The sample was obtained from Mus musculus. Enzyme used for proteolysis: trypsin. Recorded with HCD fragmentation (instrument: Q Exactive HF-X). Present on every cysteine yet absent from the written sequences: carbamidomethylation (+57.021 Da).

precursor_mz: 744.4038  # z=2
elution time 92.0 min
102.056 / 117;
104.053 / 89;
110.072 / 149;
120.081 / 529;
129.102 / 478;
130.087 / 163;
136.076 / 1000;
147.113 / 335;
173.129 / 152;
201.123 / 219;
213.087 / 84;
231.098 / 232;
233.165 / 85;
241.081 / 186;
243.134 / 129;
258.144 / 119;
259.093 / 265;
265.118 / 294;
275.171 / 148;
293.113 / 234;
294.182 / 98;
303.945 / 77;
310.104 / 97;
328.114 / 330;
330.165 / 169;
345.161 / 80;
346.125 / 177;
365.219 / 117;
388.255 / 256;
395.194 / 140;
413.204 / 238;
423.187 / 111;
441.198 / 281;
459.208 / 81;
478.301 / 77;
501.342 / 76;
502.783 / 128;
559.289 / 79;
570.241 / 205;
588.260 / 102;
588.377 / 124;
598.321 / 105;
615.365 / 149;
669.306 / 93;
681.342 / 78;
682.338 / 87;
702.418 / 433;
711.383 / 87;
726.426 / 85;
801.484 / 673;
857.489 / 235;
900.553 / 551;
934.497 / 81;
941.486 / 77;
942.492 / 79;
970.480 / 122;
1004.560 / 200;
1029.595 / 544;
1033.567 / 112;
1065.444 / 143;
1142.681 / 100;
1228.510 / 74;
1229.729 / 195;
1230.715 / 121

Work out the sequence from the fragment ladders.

With a charge of 2+, the precursor at m/z 744.4038 amounts to 1486.793 Da as a neutral molecule.

y series, C-terminal end first, starting from the mass of water plus a proton (19.018):
y1 147.113: +128.095 = K
y2 275.171: +128.058 = Q
y3 388.255: +113.084 = L/I
y4 501.342: +113.087 = L/I
y5 588.377: +87.035 = S
y6 702.418: +114.041 = N
y7 801.484: +99.066 = V
y8 900.553: +99.069 = V
y9 1029.595: +129.042 = E
y10 1142.681: +113.086 = L/I
y11 1229.729: +87.048 = S
Between the last y ion and the whole peptide (MH+): 258.07 = possibly E + E

Starting from a proton (1.007), the b series reads from the N-terminus:
b2 259.093: +258.086 = possibly E + E
b3 346.125: +87.032 = S
b4 459.208: +113.083 = L/I
b5 588.260: +129.052 = E

What the steps support is [gap 258.086]SLEVVNSLLQK; they leave the rest open. Read L as L or I.

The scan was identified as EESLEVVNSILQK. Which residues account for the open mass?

The gap of 258.086 is EE, calculated 258.085.
The whole peptide comes to 1486.788 Da, against 1486.793 measured.

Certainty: 99%
Labelled peaks: 102.056 (a1); 129.102 (y1-H2O); 130.087 (y1-NH3); 147.113 (y1); 173.129 (SL-CO internal); 201.123 (SL internal); 231.098 (a2); 241.081 (b2-H2O); 243.134 (LE internal); 258.144 (y2-NH3); 259.093 (b2); 275.171 (y2); 328.114 (b3-H2O); 330.165 (ESL internal); 346.125 (b3); 388.255 (y3); 441.198 (b4-H2O); 459.208 (b4); 501.342 (y4); 570.241 (b5-H2O); 588.260 (b5); 588.377 (y5); 615.365 (y11++); 669.306 (b6-H2O); 702.418 (y6); 801.484 (y7); 900.553 (y8); 1029.595 (y9); 1142.681 (y10); 1229.729 (y11)